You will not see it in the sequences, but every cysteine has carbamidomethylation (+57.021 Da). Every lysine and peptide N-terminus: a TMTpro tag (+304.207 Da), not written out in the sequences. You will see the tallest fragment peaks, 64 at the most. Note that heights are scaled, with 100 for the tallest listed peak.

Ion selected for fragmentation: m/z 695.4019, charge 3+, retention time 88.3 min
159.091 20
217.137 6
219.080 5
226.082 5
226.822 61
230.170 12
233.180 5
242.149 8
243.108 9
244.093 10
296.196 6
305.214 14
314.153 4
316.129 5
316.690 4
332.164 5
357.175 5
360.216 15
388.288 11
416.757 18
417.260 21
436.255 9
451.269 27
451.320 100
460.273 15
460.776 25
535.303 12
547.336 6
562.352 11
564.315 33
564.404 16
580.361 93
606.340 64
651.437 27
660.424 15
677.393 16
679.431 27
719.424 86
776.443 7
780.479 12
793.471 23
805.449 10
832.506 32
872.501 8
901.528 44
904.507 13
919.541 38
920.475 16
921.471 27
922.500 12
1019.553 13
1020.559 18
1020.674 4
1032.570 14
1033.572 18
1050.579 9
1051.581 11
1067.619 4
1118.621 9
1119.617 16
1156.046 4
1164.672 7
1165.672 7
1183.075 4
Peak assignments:
451.320  y1+
580.361  y2+
679.431  y3+
793.471  y4+
535.303  b2+
606.340  b3+
719.424  b4+
832.506  b5+
919.541  b6+
1050.579  b7+
562.352  y2-H2O+
776.443  y4-NH3+
904.507  y5-NH3+
901.528  b6-H2O+
1032.570  b7-H2O+
219.080  internal SM
242.149  internal IQ
243.108  internal QN
314.153  internal ISM-H2O
332.164  internal ISM
305.214  intact tag
1033.572  b7-H2O+ M+1
1051.581  b7+ M+1
Putative peptide: TEALISMIQNVEK (almost certain)
Precursor mass error: -0.3 ppm; Share of listed intensity explained: 54%; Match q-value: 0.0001; Protein match: Sensory/regulatory protein RpfC (Bd3430, Q6MHV5); Protein positions: 45-57; Protein's organism: Bdellovibrio bacteriovorus; Order not fixed by the main ion series: T1-E2, I8-Q9
Another precursor seems to contribute: MQLQDVVWESLK, charge 3, m/z 695.40; its peaks: b2+ 564.315, y2+ 564.404, y3+ 651.437, b3+ 677.393, y4+ 780.479, b4+ 805.449, b5+ 920.475, b6+ 1019.553, b7+ 1118.621

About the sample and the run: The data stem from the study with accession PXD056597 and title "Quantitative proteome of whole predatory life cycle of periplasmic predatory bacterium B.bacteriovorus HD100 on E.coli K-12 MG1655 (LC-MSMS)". Sample: Bdellovibrio bacteriovorus HD100. Sample details: strain: HD100 and K-12 MG1655; material: cell pellet; genotype: wild type; medium: Ca/HEPES buffer. The digest was prepared with trypsin. The experiment used Orbitrap Fusion Lumos as its mass spectrometer.